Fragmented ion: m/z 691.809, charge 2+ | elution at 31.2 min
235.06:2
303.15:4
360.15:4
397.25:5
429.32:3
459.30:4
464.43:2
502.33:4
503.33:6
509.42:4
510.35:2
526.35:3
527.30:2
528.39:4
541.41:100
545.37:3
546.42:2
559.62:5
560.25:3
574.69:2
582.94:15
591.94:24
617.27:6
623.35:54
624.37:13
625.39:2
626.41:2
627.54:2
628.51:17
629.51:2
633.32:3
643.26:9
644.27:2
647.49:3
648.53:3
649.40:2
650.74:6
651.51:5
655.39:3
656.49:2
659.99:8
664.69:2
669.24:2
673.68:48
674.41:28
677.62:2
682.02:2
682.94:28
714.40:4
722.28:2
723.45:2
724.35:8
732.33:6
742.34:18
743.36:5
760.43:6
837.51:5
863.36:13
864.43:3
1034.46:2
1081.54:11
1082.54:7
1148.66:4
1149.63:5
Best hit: EATPM(+15.99)DVPEYSK
Posterior probability: 99%
Molecular formula: C59H91N13O23S
Calculated mass: 1381.6071 Da
Matched intensity: 57%
Backbone bonds with an ion: 7 of 11
From protein: Elongation factor G (SAMN02745229_02341, A0A1M5ZJ88)
Taxon: Butyrivibrio fibrisolvens
Precursor neutral mass: 1381.603 Da
What each peak is: 397.25: y3, 509.42: y4-NH3, 526.35: y4, 528.39: b5-H2O, 541.41: y9 2+, 582.94: y10-H2O 2+, 591.94: y10 2+, 623.35: y5, 624.37: y5 M+1, 633.32: a6, 643.26: b6-H2O, 644.27: b6-H2O M+1, 682.94: precursor-H2O 2+, 742.34: b7-H2O, 743.36: b7-H2O M+1, 760.43: b7, 837.51: y7, 1081.54: y9, 1082.54: y9 M+1, 1149.63: b10

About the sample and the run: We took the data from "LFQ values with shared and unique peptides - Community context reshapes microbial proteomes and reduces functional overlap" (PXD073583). Sample conditions: medium: YCFA medium. Proteins were subjected to digestion with trypsin. The fragments were produced by CID. Fragment m/z values are accurate only to about 0.5.